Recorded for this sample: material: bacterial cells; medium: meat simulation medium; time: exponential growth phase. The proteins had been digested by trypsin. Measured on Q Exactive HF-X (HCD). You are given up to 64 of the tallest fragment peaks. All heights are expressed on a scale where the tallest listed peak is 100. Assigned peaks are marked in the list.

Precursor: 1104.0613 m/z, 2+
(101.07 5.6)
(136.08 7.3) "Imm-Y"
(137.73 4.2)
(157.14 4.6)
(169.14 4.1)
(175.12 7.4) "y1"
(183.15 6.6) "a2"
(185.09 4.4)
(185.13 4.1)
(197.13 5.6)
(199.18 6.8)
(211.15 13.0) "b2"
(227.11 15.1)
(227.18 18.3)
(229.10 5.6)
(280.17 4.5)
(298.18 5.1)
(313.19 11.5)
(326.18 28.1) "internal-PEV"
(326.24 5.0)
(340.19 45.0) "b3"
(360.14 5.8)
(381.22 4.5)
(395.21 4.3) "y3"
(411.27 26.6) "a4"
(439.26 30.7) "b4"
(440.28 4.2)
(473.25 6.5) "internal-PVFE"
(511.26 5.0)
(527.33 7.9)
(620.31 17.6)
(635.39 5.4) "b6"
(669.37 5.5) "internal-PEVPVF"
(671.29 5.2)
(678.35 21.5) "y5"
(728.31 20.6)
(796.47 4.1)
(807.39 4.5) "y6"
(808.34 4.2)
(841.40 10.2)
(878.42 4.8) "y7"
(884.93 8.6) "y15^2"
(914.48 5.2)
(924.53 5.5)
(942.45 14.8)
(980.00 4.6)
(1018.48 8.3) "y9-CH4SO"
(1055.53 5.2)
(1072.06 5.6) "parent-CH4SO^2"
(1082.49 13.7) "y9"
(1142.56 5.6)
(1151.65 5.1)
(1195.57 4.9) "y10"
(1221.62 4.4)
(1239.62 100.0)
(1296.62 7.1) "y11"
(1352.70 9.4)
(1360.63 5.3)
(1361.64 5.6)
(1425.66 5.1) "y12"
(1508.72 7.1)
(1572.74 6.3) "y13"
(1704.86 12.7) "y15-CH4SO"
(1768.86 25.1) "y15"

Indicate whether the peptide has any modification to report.
Yep: oxidation on M12.

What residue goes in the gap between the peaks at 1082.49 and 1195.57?
The distance between the peaks is 113.08, which fits the residue mass of leucine or isoleucine (L/I), 113.08.

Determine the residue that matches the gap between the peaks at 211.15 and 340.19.
The two peaks differ by 129.04; this matches glutamate (E), residue mass 129.04.

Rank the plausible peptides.
LPEVPVFETIGM(ox)AEPWGYR (near certain)

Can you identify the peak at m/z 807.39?
That's y6 at m/z 807.39, in other words the last 6 residues (EPWGYR), charge 1+.

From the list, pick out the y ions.
y1, y3, y5, y6, y7, y9, y10, y11, y12, y13 and y15.

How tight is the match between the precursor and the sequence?
+14.1 ppm, based on a calculated m/z of 1104.0457.

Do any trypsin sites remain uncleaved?
Missed cleavages: none.